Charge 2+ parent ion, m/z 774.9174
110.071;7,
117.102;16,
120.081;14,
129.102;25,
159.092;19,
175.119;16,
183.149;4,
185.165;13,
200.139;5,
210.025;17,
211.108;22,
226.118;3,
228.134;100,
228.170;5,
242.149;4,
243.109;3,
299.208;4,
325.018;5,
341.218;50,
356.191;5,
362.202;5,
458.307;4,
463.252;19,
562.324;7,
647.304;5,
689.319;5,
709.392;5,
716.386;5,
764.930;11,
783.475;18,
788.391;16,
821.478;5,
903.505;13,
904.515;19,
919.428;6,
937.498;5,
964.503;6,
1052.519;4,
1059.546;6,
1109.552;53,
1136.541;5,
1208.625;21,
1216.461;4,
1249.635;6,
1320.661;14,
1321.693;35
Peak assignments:
120.081 immonium F
129.102 y1-18
200.139 a2
211.108 b2-17
228.134 b2
242.149 internal QL
341.218 b3
362.202 y3
463.252 y4
562.324 y5
709.392 y6
716.386 y13-18^2
937.498 y8
1052.519 y9
1109.552 y10
1208.625 y11
1321.693 y12
Proposed sequence: VQLVGDDLFVTNTK - 99%
PTMs: none
Elemental formula: C69H113N17O23
Share of listed intensity explained: 59%
Protein match: Enolase (eno, Q9HXZ5)
Position in protein: 311-324
Taxon: Pseudomonas aeruginosa
Precursor neutral mass: 1547.820 Da
Residues whose order the peaks leave open: V1-Q2, D7-L8, N12-K14

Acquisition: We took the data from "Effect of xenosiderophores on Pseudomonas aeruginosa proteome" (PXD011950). Sampled organism(s): Pseudomonas aeruginosa PAO1. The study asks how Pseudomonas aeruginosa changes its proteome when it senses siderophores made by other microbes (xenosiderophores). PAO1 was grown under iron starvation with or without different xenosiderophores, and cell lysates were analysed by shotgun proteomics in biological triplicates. Digested with trypsin. Analysis was carried out on Q Exactive.